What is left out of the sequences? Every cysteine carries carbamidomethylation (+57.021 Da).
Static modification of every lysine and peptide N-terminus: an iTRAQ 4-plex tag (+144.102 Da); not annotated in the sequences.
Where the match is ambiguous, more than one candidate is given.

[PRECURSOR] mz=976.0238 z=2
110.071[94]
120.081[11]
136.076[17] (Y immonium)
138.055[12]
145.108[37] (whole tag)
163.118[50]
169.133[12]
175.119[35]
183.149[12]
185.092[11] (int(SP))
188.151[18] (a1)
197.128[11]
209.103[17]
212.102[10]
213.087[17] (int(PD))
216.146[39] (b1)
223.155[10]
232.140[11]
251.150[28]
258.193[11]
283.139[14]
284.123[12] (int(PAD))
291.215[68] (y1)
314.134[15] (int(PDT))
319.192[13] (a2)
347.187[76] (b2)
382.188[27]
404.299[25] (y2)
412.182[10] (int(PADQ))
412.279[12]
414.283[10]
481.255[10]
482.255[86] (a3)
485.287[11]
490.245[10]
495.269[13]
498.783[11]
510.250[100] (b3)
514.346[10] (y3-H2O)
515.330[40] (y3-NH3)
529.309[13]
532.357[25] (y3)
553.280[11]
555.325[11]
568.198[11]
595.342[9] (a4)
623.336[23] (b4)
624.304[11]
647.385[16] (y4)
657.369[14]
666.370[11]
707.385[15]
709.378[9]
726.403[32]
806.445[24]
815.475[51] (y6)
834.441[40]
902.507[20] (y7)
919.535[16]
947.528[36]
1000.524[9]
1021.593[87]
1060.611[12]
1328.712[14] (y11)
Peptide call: AMYLPDTLSPADQLK (confidence 99%)
PTMs: only the fixed ones
Molecular formula: C82[13C]6H143N19[15N]2O26S
Theoretical neutral mass: 1950.0376 Da
Error: -2.3 ppm
Backbone bonds with an ion: 10 of 14
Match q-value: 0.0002
Order taken from the database: P5-L8, P10-A11

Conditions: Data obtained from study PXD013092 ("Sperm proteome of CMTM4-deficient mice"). Sample: Mus musculus. The sample: material: sperm; itraq mix: Cmtm4 knockout and wild type. Enzymatic digestion was performed using trypsin. Mass spectrometer: Q Exactive.